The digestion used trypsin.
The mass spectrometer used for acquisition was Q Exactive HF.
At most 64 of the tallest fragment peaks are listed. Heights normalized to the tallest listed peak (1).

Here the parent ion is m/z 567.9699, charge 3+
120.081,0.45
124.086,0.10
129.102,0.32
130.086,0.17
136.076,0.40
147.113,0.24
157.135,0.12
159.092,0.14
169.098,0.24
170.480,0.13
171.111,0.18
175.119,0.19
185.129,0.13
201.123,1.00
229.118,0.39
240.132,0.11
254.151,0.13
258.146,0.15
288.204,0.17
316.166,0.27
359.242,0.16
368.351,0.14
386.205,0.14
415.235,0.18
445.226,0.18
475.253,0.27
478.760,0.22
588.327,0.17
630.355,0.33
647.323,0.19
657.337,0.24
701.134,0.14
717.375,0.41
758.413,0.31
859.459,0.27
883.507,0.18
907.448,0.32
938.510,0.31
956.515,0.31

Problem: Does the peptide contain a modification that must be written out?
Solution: Yes, the peptide carries oxidation on M3.

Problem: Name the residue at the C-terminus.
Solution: Arginine (R)

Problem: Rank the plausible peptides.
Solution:
#1 IAM[+15.9949]PAFVPTQQDVLR (confidence 99%)

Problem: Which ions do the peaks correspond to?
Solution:
imm. F 120.081
a2 157.135
y1 175.119
b2 185.129
y2 288.204
int(PAF) 316.166
int(PAFV) 415.235
y8++ 478.760
y5 630.355
b6 647.323
y6 758.413
y7 859.459
y8-H2O 938.510
y8 956.515

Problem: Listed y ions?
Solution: y1, y2, y5, y6, y7 and y8.

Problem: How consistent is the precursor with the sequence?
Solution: Error -2.4 ppm vs. calculated m/z 567.9713.

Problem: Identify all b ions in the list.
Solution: b2 and b6.